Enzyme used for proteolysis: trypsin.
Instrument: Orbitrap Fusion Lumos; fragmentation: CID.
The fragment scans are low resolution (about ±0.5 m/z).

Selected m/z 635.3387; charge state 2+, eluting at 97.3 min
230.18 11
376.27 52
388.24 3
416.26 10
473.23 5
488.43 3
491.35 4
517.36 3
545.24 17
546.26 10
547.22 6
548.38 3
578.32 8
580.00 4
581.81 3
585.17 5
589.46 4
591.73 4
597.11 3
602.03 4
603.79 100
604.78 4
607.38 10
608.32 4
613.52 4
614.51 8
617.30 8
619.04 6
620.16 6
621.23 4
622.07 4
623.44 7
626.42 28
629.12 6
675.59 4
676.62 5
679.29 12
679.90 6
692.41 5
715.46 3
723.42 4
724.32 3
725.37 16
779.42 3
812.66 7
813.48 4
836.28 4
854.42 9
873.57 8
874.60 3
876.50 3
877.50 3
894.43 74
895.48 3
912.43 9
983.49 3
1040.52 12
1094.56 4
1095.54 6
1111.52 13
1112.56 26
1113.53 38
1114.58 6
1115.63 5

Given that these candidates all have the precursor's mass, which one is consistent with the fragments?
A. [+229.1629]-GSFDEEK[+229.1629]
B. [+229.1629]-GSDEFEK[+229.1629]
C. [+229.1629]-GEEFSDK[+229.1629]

Option: C; peptide: [+229.1629]-GEEFSDK[+229.1629]. The matched b and y ions number 3 for A, 3 for B and 11 for C.

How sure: 99%
Peak labels: y1 376.27, a2 388.24, b2 416.26, y2-H2O 473.23, y2 491.35, a3 517.36, b3 545.24, y3 578.32, precursor-H2O 2+ 626.42, b4 692.41, y4 725.37, b5 779.42, y5 854.42, b6 894.43, b6 13C 895.48, y6 983.49